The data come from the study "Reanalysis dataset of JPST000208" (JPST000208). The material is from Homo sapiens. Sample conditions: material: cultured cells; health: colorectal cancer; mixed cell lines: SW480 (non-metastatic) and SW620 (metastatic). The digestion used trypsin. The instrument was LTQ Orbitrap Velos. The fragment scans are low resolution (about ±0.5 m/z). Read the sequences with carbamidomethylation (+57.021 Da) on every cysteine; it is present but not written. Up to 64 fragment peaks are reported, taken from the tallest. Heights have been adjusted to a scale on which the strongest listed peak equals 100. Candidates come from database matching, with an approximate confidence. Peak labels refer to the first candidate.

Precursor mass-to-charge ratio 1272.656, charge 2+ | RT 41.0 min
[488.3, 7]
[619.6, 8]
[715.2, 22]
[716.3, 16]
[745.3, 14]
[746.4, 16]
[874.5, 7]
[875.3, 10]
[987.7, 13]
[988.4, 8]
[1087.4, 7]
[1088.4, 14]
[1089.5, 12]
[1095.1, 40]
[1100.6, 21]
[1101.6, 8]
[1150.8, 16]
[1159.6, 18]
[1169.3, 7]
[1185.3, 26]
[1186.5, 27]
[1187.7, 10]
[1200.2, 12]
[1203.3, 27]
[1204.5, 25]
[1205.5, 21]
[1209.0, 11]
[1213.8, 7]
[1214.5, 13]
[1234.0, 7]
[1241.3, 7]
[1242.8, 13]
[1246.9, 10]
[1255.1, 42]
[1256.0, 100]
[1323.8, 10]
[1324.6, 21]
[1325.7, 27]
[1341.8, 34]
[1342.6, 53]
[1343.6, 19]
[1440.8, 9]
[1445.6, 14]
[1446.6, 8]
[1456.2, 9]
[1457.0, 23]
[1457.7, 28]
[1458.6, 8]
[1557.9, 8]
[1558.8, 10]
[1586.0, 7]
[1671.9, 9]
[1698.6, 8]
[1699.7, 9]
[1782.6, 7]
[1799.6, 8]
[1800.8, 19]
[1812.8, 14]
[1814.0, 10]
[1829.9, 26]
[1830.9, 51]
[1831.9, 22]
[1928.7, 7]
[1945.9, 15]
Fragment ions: 488.3 [y4], 715.2 [b6], 745.3 [y6], 874.5 [y7], 987.7 [y8], 1088.4 [b9], 1100.6 [y9], 1101.6 [y9 isotope], 1186.5 [b10-NH3], 1203.3 [b10], 1204.5 [b10 isotope], 1213.8 [y10], 1323.8 [y11-H2O], 1324.6 [y11-NH3], 1341.8 [y11], 1457.0 [y12], 1557.9 [b13], 1799.6 [b15], 1829.9 [y15]
Interpretation: KVENEDMNKDQILLEKEAELR
Probability: 99%
Other possibilities: none in contention
Chemical formula: C107H182N30O39S; Explained intensity: 29%; Cleavages seen: 9 of 20; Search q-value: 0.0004; Protein match: Septin-2 (SEPTIN2, Q15019)